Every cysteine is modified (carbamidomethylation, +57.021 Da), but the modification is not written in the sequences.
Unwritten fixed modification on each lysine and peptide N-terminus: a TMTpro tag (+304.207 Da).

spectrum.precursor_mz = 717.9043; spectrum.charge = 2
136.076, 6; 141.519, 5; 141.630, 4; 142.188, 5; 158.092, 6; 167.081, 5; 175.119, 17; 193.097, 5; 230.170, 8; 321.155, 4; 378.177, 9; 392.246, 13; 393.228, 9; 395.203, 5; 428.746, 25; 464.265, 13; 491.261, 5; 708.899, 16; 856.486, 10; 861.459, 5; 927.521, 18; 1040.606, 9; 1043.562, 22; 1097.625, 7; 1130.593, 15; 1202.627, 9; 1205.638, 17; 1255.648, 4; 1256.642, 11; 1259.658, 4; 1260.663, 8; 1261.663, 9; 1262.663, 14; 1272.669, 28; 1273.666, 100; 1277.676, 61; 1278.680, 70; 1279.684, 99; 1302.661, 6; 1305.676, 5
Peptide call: SLS(-h2o)PGGAALGYR
How sure: very likely, 85%
Not ruled out: something unlisted [long shot, 15%]
PTMs: dehydration on S3
Calculated monoisotopic mass: 1433.7952 Da
Precursor mass error: -0.8 ppm
Intensity explained: 22%
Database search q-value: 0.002
Protein: RNA-binding protein 15 (RBM15, Q96T37)
Residues the ladder does not order: L2-S3, P4-A7
Fragment ions:
1043.56 y11
927.52 b8
175.12 y1
708.90 parent-H2O++
392.25 b1
856.49 b7
1040.61 b9
378.18 y3-NH3
1097.63 b10
136.08 Imm-Y
158.09 y1-NH3
861.46 y9
491.26 y4-NH3
395.20 y3
321.16 y2-NH3

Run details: The sample is from Homo sapiens. The sample: run type: fraction series; extract: Fe-NTA phosphopeptide enrichment; fraction: 20. The enzyme used for digestion was trypsin. The peptide ions were fragmented by HCD; the mass spectrometer was Orbitrap Ascend.